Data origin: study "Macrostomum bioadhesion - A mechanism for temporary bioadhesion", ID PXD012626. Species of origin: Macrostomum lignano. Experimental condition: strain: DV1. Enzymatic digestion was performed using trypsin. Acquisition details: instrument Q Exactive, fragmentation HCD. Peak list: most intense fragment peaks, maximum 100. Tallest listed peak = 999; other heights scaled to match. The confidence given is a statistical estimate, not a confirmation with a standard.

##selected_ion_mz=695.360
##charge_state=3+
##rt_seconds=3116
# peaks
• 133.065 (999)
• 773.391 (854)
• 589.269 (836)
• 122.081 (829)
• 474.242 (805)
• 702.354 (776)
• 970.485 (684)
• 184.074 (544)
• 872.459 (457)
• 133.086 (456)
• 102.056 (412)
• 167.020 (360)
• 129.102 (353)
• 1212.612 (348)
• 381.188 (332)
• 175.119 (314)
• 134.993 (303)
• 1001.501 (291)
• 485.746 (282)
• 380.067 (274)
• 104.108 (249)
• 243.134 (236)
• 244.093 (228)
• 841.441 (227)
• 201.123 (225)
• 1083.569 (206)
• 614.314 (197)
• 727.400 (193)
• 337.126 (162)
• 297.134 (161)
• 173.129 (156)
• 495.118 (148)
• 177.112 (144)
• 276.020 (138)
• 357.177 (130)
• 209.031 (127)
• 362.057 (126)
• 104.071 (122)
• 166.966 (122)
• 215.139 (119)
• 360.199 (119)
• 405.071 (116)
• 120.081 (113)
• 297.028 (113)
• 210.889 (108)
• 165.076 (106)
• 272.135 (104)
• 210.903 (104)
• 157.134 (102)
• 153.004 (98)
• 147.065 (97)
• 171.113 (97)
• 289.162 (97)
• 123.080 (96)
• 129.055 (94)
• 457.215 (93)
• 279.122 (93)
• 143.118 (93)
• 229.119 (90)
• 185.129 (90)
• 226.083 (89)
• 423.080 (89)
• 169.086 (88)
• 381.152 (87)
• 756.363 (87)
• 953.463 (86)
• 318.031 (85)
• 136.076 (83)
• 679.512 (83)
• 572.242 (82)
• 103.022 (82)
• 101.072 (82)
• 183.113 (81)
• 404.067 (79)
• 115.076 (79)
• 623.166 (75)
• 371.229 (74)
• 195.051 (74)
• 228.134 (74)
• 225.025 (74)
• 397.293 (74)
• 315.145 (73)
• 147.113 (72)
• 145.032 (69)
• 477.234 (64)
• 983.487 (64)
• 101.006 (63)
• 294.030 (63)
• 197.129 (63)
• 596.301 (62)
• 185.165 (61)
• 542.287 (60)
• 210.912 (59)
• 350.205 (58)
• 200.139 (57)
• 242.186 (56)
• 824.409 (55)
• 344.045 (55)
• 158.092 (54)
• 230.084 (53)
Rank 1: KLEQDINELEVALDNANR (secure)
Modified residues: none
Molecular formula: C87H146N26O33
Theoretical neutral mass: 2083.0546 Da
Backbone bonds with an ion: 15 of 17
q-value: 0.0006
Identified fragments:
101.07 immonium Q
102.06 immonium E
143.12 int(VA-CO)
157.13 int(AL-CO)
158.09 y1-NH3
171.11 int(VA)
175.12 y1
177.11 b3-H2O^2
185.13 int(AL)
200.14 int(IN-CO)
201.12 int(DI-CO)
215.14 int(LE-CO)
228.13 int(IN)
229.12 int(DI)
242.19 b2
243.13 int(LE)
244.09 int(QD)
272.14 y2-NH3
289.16 y2
357.18 int(QDI)
360.20 y3
371.23 b3
457.22 y4-NH3
474.24 y4
477.23 b8-NH3^2
485.75 b8^2
542.29 b9^2
572.24 y5-NH3
589.27 y5
596.30 b5-H2O
614.31 b5
702.35 y6
727.40 b6
756.36 y7-NH3
773.39 y7
824.41 b7-NH3
841.44 b7
872.46 y8
953.46 b8-NH3
970.49 b8
983.49 y9-H2O
1001.50 y9
1083.57 b9
1212.61 b10